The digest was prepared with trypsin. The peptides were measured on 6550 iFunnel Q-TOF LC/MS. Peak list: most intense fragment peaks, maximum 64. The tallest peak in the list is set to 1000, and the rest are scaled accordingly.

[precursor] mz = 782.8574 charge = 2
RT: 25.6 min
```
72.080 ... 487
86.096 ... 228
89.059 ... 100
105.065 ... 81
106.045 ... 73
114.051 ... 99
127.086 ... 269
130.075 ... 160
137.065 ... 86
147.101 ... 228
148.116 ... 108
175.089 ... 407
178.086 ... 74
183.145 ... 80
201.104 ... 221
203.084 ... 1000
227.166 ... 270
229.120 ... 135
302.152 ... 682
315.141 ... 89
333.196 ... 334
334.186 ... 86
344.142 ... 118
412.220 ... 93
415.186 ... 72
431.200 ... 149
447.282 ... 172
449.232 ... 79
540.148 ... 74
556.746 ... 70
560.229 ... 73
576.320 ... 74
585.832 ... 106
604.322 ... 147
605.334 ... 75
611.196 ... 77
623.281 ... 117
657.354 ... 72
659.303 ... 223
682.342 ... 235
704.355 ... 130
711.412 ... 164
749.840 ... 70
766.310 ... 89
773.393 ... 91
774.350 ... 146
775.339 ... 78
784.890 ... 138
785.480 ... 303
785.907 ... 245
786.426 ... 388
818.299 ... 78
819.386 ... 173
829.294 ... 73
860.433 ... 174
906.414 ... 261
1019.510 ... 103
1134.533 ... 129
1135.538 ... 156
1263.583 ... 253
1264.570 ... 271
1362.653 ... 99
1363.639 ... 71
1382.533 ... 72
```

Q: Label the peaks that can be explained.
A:
333.196 y2
704.355 y5
819.386 y6
906.414 y7
1019.510 y8
1134.533 y9
1263.583 y10
1362.653 y11
203.084 b2
302.152 b3
431.200 b4
659.303 b6
623.281 y10-18^2+
175.089 a2
774.350 prec-17^2+
229.120 internal VE
344.142 internal VED
72.080 immonium V
86.096 immonium L/I
1135.538 y9 isotope

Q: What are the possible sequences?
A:
  AMVEDLSDEEIWK (firm)

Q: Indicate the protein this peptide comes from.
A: Pyruvate dehydrogenase E1 component (aceE, Q88QZ5), residues 340 to 352.

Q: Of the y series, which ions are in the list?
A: y2, y5, y6, y7, y8, y9, y10 and y11.

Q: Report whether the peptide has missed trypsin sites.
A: It has none.